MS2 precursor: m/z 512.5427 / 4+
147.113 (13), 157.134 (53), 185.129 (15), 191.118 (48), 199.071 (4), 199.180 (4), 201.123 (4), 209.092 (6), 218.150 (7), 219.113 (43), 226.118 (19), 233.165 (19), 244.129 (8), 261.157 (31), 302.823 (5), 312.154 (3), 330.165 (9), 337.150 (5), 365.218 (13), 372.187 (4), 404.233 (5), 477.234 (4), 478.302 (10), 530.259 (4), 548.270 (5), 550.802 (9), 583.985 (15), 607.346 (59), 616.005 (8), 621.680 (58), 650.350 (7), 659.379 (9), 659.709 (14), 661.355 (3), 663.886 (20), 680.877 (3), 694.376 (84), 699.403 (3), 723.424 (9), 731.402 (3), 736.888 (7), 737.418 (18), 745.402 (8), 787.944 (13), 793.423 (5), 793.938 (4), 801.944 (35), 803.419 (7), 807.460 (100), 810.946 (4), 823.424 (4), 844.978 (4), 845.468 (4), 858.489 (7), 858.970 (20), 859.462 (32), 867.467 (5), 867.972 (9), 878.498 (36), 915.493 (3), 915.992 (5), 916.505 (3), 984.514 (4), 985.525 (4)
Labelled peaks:
147.11,y1
157.13,a2
185.13,b2
244.13,y2-NH3
261.16,y2
372.19,y3-H2O
583.99,y14+++
621.68,y15+++
650.35,y5
659.38,y16+++
659.71,y16+++ isotope
699.40,b12++
736.89,y12-NH3++
745.40,y12++
793.42,y13-NH3++
801.94,y13++
Peptide: ALLFIPRRAPFDLFENK (confidence 0.99)
Formula: C98H151N25O23 | Calculated monoisotopic mass: 2046.1415 Da | Mass error: +0.1 ppm | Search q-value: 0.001 | From protein: Heat shock protein HSP 90-beta (Hsp90ab1, P11499) | Taxon: Mus musculus | Residues the ladder does not order: P6-D12, L13-E15
Likely co-fragmented peptide: FAISELFAK [z=2] - y2 218.15, b2 219.11, y3 365.22, y4 478.30, b5 548.27, y5 607.35, b6 661.36, y6 694.38, y7 807.46, y8 878.50

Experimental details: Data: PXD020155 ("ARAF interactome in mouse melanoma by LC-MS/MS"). organism=Mus musculus. NP40 lysis; anti-ARAF immunoprecipitation with protein-A magnetic beads; on-bead trypsin/LysC digestion; C18 StageTip desalting; nanoLC on a 50 cm C18 column; Q Exactive HF-X, data-dependent top-20 HCD, label-free. Recorded for this sample: strain: NRAS-mutated mouse melanoma cells; material: cultured melanoma cells; medium: HAM F-12 with 10% fetal bovine serum; extract: anti-ARAF immunoprecipitation, on-bead tryptic digest. The sample was digested using trypsin. Acquisition details: instrument Q Exactive HF-X, fragmentation HCD.